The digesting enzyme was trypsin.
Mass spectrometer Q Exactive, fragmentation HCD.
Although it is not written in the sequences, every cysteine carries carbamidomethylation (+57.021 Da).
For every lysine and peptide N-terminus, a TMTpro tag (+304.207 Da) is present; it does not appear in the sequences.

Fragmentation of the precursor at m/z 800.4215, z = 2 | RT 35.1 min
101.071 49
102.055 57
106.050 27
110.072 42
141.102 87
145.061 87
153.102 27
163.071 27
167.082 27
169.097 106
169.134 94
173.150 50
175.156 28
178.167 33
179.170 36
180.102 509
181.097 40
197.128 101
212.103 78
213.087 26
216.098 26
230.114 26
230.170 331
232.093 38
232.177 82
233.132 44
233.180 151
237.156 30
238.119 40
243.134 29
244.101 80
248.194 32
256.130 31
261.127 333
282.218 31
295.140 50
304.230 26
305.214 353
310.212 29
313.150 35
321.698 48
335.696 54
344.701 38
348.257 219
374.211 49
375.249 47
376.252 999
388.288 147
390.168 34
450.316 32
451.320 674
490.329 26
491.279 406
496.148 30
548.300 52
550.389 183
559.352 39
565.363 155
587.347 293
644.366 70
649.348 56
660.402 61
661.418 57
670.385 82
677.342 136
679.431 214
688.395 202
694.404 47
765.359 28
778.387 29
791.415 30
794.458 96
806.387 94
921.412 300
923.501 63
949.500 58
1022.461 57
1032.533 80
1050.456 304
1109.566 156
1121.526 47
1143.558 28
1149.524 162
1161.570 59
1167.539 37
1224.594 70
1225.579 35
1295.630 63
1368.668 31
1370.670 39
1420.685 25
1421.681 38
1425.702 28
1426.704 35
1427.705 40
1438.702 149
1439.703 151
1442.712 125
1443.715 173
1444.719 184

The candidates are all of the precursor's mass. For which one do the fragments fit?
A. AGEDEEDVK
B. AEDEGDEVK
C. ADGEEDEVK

The answer is C, ADGEEDEVK. b and y ions with a match: 10 for A, 10 for B and 15 for C.

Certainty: 99%
What each peak is: y1 (451.32), y2 (550.39), y3 (679.43), y4 (794.46), y5 (923.50), y7 (1109.57), y8 (1224.59), b1 (376.25), b2 (491.28), b3 (548.30), b4 (677.34), b5 (806.39), b6 (921.41), b7 (1050.46), b8 (1149.52), y3-H2O (661.42), a1 (348.26), a4 (649.35), a5 (778.39), a7 (1022.46), a8 (1121.53), p-H2O^2 (791.42), imm(E) (102.06), whole tag (305.21)